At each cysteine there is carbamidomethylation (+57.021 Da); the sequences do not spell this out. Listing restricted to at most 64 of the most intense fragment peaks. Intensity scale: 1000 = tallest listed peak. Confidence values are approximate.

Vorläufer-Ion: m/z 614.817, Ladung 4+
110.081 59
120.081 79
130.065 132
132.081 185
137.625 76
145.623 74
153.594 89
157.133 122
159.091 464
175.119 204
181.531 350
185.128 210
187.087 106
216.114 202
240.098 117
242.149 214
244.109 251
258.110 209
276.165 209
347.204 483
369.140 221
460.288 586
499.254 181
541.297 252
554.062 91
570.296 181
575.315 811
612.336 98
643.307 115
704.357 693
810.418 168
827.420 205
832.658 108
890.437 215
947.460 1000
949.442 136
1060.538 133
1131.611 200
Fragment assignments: 175.12 -> y1+ +R | 276.17 -> y2+ +T | 347.20 -> y3+ +A | 460.29 -> y4+ +L | 575.32 -> y5+ +D | 704.36 -> y6+ +E | 890.44 -> y7+ +W | 947.46 -> y8+ +G | 1060.54 -> y9+ +I | 185.13 -> b2+ +LA | 541.30 -> b5+ +LQD | 612.34 -> b6+ +A | 827.42 -> b9+ +ASG | 157.13 -> a2+ | 216.11 -> internal-GW-CO | 240.10 -> internal-QE-H2O | 242.15 -> internal-LQ | 244.11 -> internal-GW | 258.11 -> internal-QE | 499.25 -> internal-LQEQ | 159.09 -> W immonium
Peptide call: LALQDAASGLQEQAIGWEDLATR
Conf.: confident
PTMs: none | Elemental formula: C106H170N30O37 | Intensity explained: 74% | Backbone bonds with an ion: 13 of 22 | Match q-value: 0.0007 | From protein: Multimerin-2 (Mmrn2, A6H6E2) | Taxon: Mus musculus

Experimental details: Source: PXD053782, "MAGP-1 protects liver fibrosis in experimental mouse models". The specimen is from Mus musculus. Conditions of this sample: material: liver extracellular matrix scaffold; genotype: wild type (Mfap2+/+ littermate); treatment: carbon tetrachloride (CCl4) injection; time: 8 weeks of CCl4; extract: decellularized insoluble matrix, in-solution digest. Cleaved with trypsin. Acquisition details: instrument LTQ Orbitrap Elite, fragmentation HCD.